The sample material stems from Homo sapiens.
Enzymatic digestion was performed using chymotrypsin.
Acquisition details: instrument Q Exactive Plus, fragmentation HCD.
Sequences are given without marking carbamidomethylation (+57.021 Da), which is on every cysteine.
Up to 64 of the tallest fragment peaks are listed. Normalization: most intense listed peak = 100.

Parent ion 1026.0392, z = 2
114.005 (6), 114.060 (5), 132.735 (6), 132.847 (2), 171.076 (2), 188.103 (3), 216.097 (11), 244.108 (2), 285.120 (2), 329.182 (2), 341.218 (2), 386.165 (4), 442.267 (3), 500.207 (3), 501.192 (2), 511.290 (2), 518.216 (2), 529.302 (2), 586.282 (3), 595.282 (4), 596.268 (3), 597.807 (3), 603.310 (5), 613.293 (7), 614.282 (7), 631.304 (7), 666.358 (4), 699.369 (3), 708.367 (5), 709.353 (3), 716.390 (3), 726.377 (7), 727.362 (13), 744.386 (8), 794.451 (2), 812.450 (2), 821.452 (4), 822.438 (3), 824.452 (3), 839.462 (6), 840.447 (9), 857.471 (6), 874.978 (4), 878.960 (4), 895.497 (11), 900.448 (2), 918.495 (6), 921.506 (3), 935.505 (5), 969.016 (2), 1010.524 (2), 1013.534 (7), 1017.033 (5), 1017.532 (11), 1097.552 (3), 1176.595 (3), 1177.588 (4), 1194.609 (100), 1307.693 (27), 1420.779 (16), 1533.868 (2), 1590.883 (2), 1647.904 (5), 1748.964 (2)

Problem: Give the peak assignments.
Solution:
a2	188.103
b2	216.097
b3-18	285.120
int SQI	329.182
int GGLL	341.218
b4-18	386.165
b6-18	500.207
b6-17	501.192
b6	518.216
y10^2	597.807
a7	603.310
b7-18	613.293
b7-17	614.282
b7	631.304
y5	666.358
a8	716.390
b8-18	726.377
b8-17	727.362
b8	744.386
y6	794.451
y15^2	824.452
b9-18	839.462
b9-17	840.447
b9	857.471
y16^2	874.978
b17^2	878.960
y7	895.497
y17^2	918.495
b18^2	935.505
y18^2	969.016
y8	1010.524
prec-18^2	1017.033
prec-17^2	1017.532
y9	1097.552
y10-18	1176.595
y10-17	1177.588
y10	1194.609
y11	1307.693
y12	1420.779
y13	1533.868
y14	1590.883
y15	1647.904
y16	1748.964

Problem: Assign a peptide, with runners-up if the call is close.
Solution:
1. NTSTGGLLLPSDTKRSQIY | 99%